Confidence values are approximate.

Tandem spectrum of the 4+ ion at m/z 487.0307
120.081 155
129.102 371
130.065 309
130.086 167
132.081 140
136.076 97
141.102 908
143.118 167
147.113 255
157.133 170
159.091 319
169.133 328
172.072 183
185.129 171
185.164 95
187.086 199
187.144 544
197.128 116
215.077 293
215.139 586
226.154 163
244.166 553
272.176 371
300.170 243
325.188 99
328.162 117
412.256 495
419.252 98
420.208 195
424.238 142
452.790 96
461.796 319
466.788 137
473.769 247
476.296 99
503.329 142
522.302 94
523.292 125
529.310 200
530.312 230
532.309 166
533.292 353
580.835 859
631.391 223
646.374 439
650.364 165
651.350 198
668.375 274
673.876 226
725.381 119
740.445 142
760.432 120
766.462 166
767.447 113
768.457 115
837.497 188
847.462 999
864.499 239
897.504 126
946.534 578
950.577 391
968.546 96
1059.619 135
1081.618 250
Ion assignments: 129.102 y1-H2O | 130.086 y1-NH3 | 147.113 y1 | 157.133 a2 | 185.129 b2 | 226.154 y2-H2O | 244.166 y2 | 325.188 PVQ internal | 412.256 y4 | 419.252 b8 2+ | 424.238 y8-NH3 2+ | 466.788 b9-H2O 2+ | 523.292 y5-NH3 | 532.309 b10-H2O 2+ | 580.835 b11-H2O 2+ | 651.350 y6-NH3 | 668.375 y6 | 740.445 b7 | 767.447 y7 | 837.497 b8 | 847.462 y8-NH3 | 864.499 y8 | 950.577 b9 | 1081.618 b10
Candidate peptides:
* LATQLRGPLMPVQQPAPK, very strong
Molecular formula: C87H149N25O23S | Calculated mass: 1944.0979 Da | Precursor error: -2.2 ppm | Matched intensity: 41% | Bond coverage: 10 of 17 | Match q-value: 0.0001 | Taxon: Trichoplusia ni | Measured neutral mass: 1944.094 Da

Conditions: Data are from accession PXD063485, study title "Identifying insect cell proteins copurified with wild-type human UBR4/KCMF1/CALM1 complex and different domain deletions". Species: Trichoplusia ni. Sample details: strain: High Five cells; material: purified recombinant human UBR4/KCMF1/CALM1 complex with copurified insect proteins; extract: HisTrap affinity and size-exclusion purification. enzyme=trypsin. Spectra were recorded on Orbitrap Exploris 480 using HCD fragmentation.